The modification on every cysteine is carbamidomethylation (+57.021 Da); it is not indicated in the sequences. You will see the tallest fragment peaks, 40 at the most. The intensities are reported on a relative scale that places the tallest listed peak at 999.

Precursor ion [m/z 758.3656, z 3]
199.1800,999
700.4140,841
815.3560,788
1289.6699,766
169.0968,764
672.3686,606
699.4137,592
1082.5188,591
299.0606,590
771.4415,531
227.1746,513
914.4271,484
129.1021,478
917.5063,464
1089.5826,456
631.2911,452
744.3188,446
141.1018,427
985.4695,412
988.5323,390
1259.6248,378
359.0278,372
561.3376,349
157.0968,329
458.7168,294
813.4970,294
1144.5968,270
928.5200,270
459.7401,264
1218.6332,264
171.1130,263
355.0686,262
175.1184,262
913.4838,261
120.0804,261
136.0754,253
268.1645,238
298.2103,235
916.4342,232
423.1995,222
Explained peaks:
y6 744.32
y7 815.36
y8 914.43
y9 985.47
y10 1082.52
b6 672.37
b7 771.44
y1-H2O 129.10
int PAV 268.16
Y immonium 136.08
Ranked matches:
- VPYIAQVM[Oxidation]SDAPAVASTDYMK, high
Modifications: oxidation on M8
Theoretical neutral mass: 2272.0756 Da
Cleavages seen: 7 of 20
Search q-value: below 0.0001
Precursor neutral mass: 2272.075 Da
Order taken from the database: V1-Q6, M8-A11, S16-K21

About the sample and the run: The protease here was trypsin. Mass spectrometer: Q Exactive. Fragmentation method: HCD.